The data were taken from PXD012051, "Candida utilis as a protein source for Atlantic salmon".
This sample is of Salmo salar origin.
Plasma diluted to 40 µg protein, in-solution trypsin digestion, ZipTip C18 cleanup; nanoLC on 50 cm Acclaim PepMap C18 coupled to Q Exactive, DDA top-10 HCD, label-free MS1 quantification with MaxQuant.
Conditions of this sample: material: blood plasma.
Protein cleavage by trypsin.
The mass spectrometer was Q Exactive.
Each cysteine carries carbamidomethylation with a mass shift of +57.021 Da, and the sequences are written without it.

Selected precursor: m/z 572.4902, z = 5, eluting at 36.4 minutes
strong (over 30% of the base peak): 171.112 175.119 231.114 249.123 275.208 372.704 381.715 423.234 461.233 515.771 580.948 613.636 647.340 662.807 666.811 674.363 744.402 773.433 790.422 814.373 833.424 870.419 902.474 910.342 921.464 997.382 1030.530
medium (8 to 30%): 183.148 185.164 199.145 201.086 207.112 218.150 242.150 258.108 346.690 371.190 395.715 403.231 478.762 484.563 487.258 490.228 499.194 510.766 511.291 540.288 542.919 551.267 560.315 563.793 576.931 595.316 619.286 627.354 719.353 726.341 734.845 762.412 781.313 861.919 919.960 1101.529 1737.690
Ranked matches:
  SKRPSAYMVVLGTHTEGGNEPSKQER (very likely, 90%)
Mods: none
Calculated monoisotopic mass: 2857.4141 Da
Mass error: +0.2 ppm
Observed mass: 2857.415 Da
Peak labels:
175.119 → y1
560.315 → y4
647.340 → y5
744.402 → y6
372.704 → y6^2
1101.529 → y10
551.267 → y10^2
734.845 → y13^2
490.228 → y13^3
542.919 → y15^3
870.419 → y16^2
919.960 → y17^2
613.636 → y17^3
627.354 → b6
790.422 → b7
395.715 → b7^2
921.464 → b8
461.233 → b8^2
510.766 → b9^2
726.341 → y13-NH3^2
861.919 → y16-NH3^2